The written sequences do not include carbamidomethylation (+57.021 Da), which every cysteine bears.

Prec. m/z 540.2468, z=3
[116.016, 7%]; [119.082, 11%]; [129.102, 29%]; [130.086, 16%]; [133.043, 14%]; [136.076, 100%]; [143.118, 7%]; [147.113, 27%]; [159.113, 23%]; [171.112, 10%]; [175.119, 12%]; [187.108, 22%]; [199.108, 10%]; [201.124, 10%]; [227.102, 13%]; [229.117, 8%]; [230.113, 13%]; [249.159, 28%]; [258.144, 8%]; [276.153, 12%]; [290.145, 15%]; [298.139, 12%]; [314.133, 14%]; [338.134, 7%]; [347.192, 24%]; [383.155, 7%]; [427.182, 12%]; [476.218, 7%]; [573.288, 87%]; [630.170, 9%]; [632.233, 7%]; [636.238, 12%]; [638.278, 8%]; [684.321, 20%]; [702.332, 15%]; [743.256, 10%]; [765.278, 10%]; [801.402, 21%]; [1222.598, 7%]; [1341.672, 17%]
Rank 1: VSPTDCSAVEPEAEK
Posterior probability: 0.99
Formula: C66H107N17O28S; Error: -0.4 ppm; Share of listed intensity explained: 52%; Backbone bonds with an ion: 7 of 14; Organism: Homo sapiens; Precursor neutral mass: 1617.719 Da; Termini: one end was not made by the enzyme; Residues the ladder does not order: V1-S2, P3-A8, P11-E12
Identified fragments:
mz,ion
147.113,y1
276.153,y2
347.192,y3
573.288,y5
702.332,y6
801.402,y7
187.108,b2
129.102,y1-H2O
130.086,y1-NH3
258.144,y2-H2O
684.321,y6-H2O
159.113,a2
298.139,int(PEA)
314.133,int(PTD)
427.182,int(EPEA)
632.233,int(PTDCSA)
133.043,immonium C(cam)

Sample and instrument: Organism(s): Homo sapiens. Sample conditions: material: cerebrospinal fluid. Digested with trypsin. Mass spectrometer: Q Exactive. Where isotope peaks gave a fragment's charge, it was converted to its singly charged m/z.